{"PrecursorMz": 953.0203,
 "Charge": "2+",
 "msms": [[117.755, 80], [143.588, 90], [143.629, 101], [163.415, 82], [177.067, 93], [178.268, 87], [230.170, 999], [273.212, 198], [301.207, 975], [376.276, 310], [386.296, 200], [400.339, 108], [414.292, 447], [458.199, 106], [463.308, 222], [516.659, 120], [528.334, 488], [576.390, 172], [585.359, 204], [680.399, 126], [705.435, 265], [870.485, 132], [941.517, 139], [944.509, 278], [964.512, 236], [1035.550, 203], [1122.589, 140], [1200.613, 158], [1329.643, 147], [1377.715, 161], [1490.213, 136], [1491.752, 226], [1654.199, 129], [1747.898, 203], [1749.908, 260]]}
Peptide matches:
1. [TMT6plex]-AINGPTSASGDEISK[TMT6plex]: very high, 99%
Precursor error: +0.2 ppm
Bond coverage: 11 of 14
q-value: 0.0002
Protein's organism: Canis lupus
Measured neutral mass: 1904.026 Da
Residues the ladder does not order: P5-T6, S9-D11
Annotation: 376.28 y1 +K[TMT6plex], 463.31 y2 +S, 576.39 y3 +I, 705.44 y4 +E, 964.51 y7 +SGD, 1035.55 y8 +A, 1122.59 y9 +S, 1377.72 y12 +GPT, 1491.75 y13 +N, 301.21 b1 +[TMT6plex]-A, 414.29 b2 +I, 528.33 b3 +N, 585.36 b4 +G, 870.49 b7 +PTS, 941.52 b8 +A, 1200.61 b11 +SGD, 1329.64 b12 +E, 273.21 a1, 386.30 a2, 944.51 precursor-NH3++, 230.17 intact tag

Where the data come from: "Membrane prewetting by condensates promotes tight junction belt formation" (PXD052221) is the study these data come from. Sample species: Canis lupus familiaris. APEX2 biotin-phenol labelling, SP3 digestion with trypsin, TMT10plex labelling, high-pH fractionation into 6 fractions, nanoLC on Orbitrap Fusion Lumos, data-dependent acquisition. Experimental condition: strain: MDCK-II. The protease used was trypsin. Instrument for these spectra: Orbitrap Fusion Lumos.